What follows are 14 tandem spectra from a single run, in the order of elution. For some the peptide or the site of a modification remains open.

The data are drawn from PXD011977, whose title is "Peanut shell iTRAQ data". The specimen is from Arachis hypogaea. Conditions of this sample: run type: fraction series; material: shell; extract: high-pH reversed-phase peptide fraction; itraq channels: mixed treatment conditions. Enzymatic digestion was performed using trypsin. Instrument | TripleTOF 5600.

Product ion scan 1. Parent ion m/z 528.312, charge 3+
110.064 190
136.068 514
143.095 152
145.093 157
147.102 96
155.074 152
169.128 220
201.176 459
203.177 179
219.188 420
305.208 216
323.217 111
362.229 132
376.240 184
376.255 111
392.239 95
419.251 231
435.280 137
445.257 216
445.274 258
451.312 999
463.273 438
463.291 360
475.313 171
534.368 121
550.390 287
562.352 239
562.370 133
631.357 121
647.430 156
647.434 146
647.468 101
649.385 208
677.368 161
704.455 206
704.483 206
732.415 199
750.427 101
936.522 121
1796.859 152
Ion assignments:
305.208 → tag ion
362.229 → b1
435.280 → a2
445.274 → b2-H2O
451.312 → y1
463.273 → b2
550.390 → y2
562.352 → b3
631.357 → b4-H2O
647.434 → y3
649.385 → b4
704.455 → y4
732.415 → b5-H2O
750.427 → b5
Candidates, best first:
* (itraq8)-GTVSTEGPVK(itraq8), probability 99%

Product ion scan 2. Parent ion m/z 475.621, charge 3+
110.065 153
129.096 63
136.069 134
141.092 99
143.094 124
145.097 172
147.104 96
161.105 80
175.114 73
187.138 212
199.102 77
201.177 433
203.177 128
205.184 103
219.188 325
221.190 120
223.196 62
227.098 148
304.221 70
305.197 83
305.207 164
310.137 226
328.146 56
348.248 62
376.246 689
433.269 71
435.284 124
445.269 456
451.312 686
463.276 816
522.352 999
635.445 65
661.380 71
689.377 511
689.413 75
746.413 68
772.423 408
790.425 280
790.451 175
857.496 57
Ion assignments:
348.248 → a1
376.246 → b1
433.269 → y5++
435.284 → a2
445.269 → b2-H2O
451.312 → y1
463.276 → b2
522.352 → y2
635.445 → y3
661.380 → a4
689.377 → b4
772.423 → b5-H2O
790.425 → b5
Candidates, best first:
* (itraq8)-ASPETIAK(itraq8), probability 99%

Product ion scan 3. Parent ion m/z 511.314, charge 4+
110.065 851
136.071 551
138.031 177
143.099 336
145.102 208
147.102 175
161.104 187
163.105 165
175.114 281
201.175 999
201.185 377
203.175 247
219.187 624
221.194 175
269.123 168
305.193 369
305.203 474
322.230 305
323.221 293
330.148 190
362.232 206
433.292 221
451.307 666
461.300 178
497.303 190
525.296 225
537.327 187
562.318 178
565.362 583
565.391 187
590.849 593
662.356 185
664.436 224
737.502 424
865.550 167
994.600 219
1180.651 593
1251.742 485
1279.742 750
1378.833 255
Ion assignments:
433.292 → b2++
565.362 → y2
590.849 → b5++
664.436 → y3
737.502 → b1
994.600 → b3
1279.742 → b6
1378.833 → b7
Candidates, best first:
* (itraq8)-K(itraq8)QEEGVVVNK(itraq8), probability 99%

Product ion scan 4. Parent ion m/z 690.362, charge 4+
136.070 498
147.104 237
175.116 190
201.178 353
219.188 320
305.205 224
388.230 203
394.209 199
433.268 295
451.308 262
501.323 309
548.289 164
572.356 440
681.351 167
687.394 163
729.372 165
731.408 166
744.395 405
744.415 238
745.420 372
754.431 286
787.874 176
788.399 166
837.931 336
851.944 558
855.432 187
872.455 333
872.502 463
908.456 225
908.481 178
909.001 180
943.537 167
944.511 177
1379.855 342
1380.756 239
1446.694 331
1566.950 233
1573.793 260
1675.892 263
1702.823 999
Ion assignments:
175.116 → y1
388.230 → y4
433.268 → b1
501.323 → y5
572.356 → y6
744.395 → y8
787.874 → b12++
855.432 → y9-NH3
872.455 → y9
908.456 → b14++
1446.694 → b10
1702.823 → b13
Candidates, best first:
* (itraq8)-QEESEGRPTQAGQLAQGDAIGVGR, probability 90%

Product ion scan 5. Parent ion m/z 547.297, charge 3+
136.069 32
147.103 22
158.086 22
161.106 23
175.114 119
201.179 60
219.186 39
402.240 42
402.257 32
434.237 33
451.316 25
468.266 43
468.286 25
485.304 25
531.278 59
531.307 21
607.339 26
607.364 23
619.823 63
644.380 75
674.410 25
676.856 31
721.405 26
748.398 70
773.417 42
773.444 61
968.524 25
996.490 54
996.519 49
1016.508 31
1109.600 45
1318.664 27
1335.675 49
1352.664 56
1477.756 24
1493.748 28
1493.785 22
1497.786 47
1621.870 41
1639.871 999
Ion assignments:
402.240 → y3
434.237 → b4++
468.286 → b1
607.339 → b2-NH3
619.823 → b7++
644.380 → y5
676.856 → b8++
721.405 → b3-NH3
773.417 → y6
996.519 → b5
1016.508 → y8
1109.600 → b6
1335.675 → b8-NH3
1352.664 → b8
1639.871 → precursor
Candidates, best first:
* (itraq8)-YRNEELENLR, probability 99%

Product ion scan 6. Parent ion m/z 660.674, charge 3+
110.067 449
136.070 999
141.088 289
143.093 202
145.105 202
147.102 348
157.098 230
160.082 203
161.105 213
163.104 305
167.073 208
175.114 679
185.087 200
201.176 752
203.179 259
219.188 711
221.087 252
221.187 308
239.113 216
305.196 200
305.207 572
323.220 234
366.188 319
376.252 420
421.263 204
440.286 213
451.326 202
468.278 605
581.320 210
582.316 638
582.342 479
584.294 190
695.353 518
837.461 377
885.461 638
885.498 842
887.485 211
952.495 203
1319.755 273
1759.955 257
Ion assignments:
421.263 → y3
440.286 → a1
468.278 → b1
582.316 → b2
885.461 → y7
Candidates, best first:
* (itraq8)-YNPSAEEPETHFVR, probability 90%

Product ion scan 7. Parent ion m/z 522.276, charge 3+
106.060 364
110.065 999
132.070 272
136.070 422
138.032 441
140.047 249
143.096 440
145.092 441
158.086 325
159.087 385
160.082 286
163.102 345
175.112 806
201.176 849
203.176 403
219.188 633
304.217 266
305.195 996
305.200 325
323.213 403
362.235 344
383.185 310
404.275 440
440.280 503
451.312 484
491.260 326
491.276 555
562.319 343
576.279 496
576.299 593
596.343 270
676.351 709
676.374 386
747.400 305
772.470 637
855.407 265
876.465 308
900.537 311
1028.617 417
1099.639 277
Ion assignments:
362.235 → b1
491.276 → b2
562.319 → b3
576.299 → y5
676.351 → b4
747.400 → b5
Candidates, best first:
* (itraq8)-GEANAEIGGTWR, probability 99%

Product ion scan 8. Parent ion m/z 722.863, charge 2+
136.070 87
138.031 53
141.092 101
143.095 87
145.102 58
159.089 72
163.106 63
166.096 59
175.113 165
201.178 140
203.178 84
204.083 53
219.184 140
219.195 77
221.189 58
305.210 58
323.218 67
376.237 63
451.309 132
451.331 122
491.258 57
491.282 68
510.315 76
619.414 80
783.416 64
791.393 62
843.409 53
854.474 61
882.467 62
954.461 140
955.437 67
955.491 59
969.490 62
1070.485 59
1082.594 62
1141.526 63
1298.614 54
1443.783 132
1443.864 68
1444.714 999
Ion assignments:
491.282 → b2
882.467 → b5
969.490 → b6
Candidates, best first:
* (itraq8)-ADYEVSWDR, probability 90%

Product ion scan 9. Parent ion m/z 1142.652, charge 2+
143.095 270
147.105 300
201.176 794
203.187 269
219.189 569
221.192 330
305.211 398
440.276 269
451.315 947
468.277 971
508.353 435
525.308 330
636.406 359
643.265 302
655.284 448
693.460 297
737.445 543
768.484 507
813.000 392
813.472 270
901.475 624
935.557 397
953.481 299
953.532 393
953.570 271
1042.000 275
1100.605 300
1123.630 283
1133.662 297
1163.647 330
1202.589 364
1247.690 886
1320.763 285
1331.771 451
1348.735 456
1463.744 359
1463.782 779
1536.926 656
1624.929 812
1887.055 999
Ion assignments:
305.211 → tag ion
440.276 → a1
451.315 → y1
468.277 → b1
953.481 → b6
1163.647 → b8
1331.771 → y9
Candidates, best first:
* (itraq8)-YGPTTEPLAIEDEIK(itraq8), probability 90%

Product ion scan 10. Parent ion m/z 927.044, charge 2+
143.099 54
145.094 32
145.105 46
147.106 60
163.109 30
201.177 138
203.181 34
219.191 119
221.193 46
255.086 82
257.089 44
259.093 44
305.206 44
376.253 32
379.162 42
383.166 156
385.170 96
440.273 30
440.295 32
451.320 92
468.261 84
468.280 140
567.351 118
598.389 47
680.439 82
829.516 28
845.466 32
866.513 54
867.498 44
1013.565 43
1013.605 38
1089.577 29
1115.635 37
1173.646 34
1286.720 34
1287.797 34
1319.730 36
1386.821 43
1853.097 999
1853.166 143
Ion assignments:
440.273 → a1
451.320 → y1
468.280 → b1
567.351 → b2
598.389 → y2
680.439 → b3
1013.565 → b6
1173.646 → y7
1286.720 → y8
Candidates, best first:
* (itraq8)-YVLGEFLEFK(itraq8), probability 99%

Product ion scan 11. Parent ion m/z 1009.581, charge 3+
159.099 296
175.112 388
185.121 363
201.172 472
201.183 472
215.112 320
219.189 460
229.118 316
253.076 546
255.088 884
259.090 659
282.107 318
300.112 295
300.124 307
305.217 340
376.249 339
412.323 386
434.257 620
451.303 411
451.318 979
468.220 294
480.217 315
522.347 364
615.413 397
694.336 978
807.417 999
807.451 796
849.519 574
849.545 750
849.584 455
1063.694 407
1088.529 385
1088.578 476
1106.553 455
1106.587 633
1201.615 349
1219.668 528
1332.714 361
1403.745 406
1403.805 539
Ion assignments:
434.257 → b1
451.318 → y1
694.336 → b3
807.417 → b4
849.545 → y5
1088.529 → b7-H2O
1106.553 → b7
1201.615 → b8-H2O
1332.714 → b9
1403.745 → b10
Candidates, best first:
* (itraq8)-EMELPDSILALEGNFTLPTSLK(itraq8), probability 90%

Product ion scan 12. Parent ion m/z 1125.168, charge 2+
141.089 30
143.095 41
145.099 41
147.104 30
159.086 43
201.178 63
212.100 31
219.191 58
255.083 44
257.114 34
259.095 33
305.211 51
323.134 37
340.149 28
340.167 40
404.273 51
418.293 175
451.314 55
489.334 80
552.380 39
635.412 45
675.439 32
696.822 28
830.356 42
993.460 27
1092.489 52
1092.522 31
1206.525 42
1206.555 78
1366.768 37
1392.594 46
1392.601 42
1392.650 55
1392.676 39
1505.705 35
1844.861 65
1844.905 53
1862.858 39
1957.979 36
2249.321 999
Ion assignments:
305.211 → tag ion
418.293 → b1
451.314 → y1
489.334 → b2
Candidates, best first:
* (itraq8)-LAWSTLFENFLATK(itraq8), probability 60%
* another sequence or form, probability 40%

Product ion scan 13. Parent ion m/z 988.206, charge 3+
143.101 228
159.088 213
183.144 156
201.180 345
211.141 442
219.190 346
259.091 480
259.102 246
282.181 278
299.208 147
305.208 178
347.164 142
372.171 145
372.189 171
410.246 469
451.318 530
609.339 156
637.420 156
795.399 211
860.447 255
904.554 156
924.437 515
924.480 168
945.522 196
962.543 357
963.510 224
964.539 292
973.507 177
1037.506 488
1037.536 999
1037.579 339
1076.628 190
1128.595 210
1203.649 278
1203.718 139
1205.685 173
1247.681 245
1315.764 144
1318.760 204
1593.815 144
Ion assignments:
282.181 → internal PLA
451.318 → y1
795.399 → b4
924.437 → b5
963.510 → y15++
1037.506 → b6
1128.595 → y7
1593.815 → b11
Candidates, best first:
* (itraq8)-M(ox)LDDEIPLAQFAVAFEGASWK(itraq8), probability 90%

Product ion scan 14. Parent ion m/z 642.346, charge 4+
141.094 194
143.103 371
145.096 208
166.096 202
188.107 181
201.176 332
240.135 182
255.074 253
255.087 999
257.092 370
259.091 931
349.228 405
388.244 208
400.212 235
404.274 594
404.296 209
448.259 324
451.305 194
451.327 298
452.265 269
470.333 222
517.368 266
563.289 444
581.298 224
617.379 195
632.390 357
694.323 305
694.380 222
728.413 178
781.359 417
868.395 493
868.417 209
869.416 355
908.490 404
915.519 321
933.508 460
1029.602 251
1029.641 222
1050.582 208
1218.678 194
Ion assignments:
404.274 → b1
448.259 → y4
517.368 → b2
563.289 → y5
632.390 → b3
694.323 → y6
728.413 → b4-H2O
781.359 → y7
868.395 → y8
Candidates, best first:
* (itraq8)-VLDNGEIDGIAALISSMDATTR, probability 90%